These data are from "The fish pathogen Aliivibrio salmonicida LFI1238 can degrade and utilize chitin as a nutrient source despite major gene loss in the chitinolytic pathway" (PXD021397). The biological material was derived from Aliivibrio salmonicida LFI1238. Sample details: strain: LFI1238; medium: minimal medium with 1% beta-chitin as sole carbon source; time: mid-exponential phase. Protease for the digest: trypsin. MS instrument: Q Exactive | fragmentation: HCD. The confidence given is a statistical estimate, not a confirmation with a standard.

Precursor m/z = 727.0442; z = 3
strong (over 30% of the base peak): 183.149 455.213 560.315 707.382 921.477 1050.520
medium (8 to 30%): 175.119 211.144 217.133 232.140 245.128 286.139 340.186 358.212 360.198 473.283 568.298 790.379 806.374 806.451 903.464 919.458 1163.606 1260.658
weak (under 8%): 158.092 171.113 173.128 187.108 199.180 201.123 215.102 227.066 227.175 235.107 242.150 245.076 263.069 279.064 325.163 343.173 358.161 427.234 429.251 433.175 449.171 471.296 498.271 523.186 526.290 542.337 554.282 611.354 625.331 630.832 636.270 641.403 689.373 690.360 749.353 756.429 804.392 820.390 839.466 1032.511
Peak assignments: 175.119 y1 +R, 232.140 y2 +G, 360.198 y3 +Q, 473.283 y4 +I, 560.315 y5 +S, 707.382 y6 +F, 806.451 y7 +V, 921.477 y8 +D, 1050.520 y9 +E, 1163.606 y10 +I, 1260.658 y11 +P, 630.832 y11^2, 171.113 b2 +AV, 286.139 b3 +D, 449.171 b4 +M[Dioxidation], 806.374 b7 +PFL, 919.458 b8 +L, 158.092 y1-NH3, 343.173 y3-NH3, 689.373 y6-H2O, 690.360 y6-NH3, 903.464 y8-H2O, 1032.511 y9-H2O, 173.128 int(SI-CO), 183.149 int(LP-CO), 187.108 int(VD-CO), 199.180 int(LL-CO), 201.123 int(SI), 211.144 int(LP), 215.102 int(VD), 217.133 int(PF-CO), 227.066 int(ED-H2O), 227.175 int(LL), 235.107 int(FS), 242.150 int(IQ), 245.076 int(ED), 245.128 int(PF), 279.064 int(DM[Dioxidation]), 340.186 int(PIE), 358.161 int(IED), 358.212 int(PFL), 455.213 int(PIED), 471.296 int(PFLL), 523.186 int(DM[Dioxidation]PF), 554.282 int(PIEDV)
Proposed peptide: AVDM[Dioxidation]PFLLPIEDVFSIQGR (prob. 90%)
PTMs: dioxidation on M4
Chemical formula: C99H155N23O30S
Monoisotopic mass: 2178.1031 Da
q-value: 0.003
Source protein: Elongation factor Tu (tuf, B6ENS0)
Organism: Aliivibrio salmonicida
Residues the ladder does not order: A1-V2, P5-L7